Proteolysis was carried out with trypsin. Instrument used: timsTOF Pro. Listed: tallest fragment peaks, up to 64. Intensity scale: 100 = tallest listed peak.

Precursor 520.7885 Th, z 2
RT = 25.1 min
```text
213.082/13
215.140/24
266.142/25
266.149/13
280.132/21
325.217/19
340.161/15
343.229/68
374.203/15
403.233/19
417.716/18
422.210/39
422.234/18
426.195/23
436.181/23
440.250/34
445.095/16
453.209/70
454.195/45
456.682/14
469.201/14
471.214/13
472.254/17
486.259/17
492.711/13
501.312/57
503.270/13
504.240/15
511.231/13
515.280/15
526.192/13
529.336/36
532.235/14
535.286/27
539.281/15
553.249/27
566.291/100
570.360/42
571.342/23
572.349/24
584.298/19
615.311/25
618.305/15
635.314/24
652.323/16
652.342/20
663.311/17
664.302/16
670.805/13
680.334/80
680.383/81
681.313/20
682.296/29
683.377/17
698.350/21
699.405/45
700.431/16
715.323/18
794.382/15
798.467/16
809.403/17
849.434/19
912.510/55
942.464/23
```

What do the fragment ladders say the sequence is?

The precursor m/z of 520.7885 at charge 2+ translates to a neutral mass of 1039.562 Da.

y fragments, read from the C-terminus, starting with one water and one proton (19.018):
y ion 343.229: +324.211 = a gap (residues unknown)
y ion 570.360: +227.131 = a gap that may be A + R, or L/I + N, or Q + V (this step gives no order)
y ion 699.405: +129.045 = E
y ion 798.467: +99.062 = V
y ion 912.510: +114.043 = N
Last y ion to whole peptide (MH+): 128.06 = Q

b ladder as read from the N-terminus, with a proton (1.007) as the base:
b ion 471.214: +470.207 = a gap (residues unknown)
b ion 584.298: +113.084 = L/I
b ion 698.350: +114.052 = N
Gap between the last b ion and the whole peptide (MH+, less water): 324.21 = a gap (residues unknown)

Result: QNVELN(324.211 Da), incomplete where a mass is shown. Read L as L or I.

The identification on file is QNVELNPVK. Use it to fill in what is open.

324.211 Da is PVK, whose residues add up to 324.216.
Total: 1039.566 Da calculated, 1039.562 Da from the precursor.

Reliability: 99%
Peak annotations: y3+ at 343.23, y4-NH3+ at 440.25, b4-H2O+ at 453.21, b4-NH3+ at 454.20, b4+ at 471.21, b5-H2O+ at 566.29, y5+ at 570.36, b5+ at 584.30, b6-H2O+ at 680.33, b6-NH3+ at 681.31, b6+ at 698.35, y6+ at 699.41, y7+ at 798.47, y8+ at 912.51